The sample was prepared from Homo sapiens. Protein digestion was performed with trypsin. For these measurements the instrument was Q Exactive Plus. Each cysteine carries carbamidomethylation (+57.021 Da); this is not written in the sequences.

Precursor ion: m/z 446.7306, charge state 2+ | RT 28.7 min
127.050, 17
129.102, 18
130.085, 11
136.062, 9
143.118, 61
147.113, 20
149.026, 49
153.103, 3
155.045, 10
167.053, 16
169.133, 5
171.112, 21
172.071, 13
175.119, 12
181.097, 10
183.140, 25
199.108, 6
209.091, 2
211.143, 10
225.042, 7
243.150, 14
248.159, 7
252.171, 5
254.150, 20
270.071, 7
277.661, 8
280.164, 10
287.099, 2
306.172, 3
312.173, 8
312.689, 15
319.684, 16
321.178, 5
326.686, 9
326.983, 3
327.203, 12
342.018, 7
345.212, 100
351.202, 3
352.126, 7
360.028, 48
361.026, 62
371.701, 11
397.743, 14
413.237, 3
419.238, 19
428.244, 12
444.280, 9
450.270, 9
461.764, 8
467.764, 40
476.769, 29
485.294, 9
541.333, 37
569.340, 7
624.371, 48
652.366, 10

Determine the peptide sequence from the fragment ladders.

Neutral mass 891.447 Da (precursor m/z 446.7306, 2+).

y series | from C-terminus | start H2O + H+ (19.018):
y1 147.113: +128.095 = K
y2 248.159: +101.046 = T
y3 345.212: +97.053 = P
y4 444.280: +99.068 = V
y5 541.333: +97.053 = P
Delta (MH+ - last y): 351.12 = a gap of unknown composition

b ladder as read from the N-terminus, with a proton (1.007) as the base:
b2 171.112: +170.105 = maybe A + V, or G + L/I; order not shown
b3 352.126: +181.014 = T(+79.97)

Reading, N- to C-terminus: <gap 170.105>T[Phospho]PVPTK (unresolved stretches are given as masses).

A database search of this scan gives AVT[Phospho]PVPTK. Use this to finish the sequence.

AV weighs 170.106, for the gap of 170.105.
Whole peptide: calculated 891.447 Da, measured 891.447.

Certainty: 0.99
Marked peaks: 129.102 y1-H2O | 130.085 y1-NH3 | 143.118 a2 | 147.113 y1 | 153.103 b2-H2O | 171.112 b2 | 181.097 internal-PT-H2O | 199.108 internal-PT | 248.159 y2 | 254.150 b3-H3PO4 | 312.689 y6-H3PO4^2+ | 327.203 y3-H2O | 345.212 y3 | 351.202 b4-H3PO4 | 352.126 b3 | 397.743 precursor-H3PO4^2+ | 444.280 y4 | 450.270 b5-H3PO4 | 541.333 y5 | 624.371 y6-H3PO4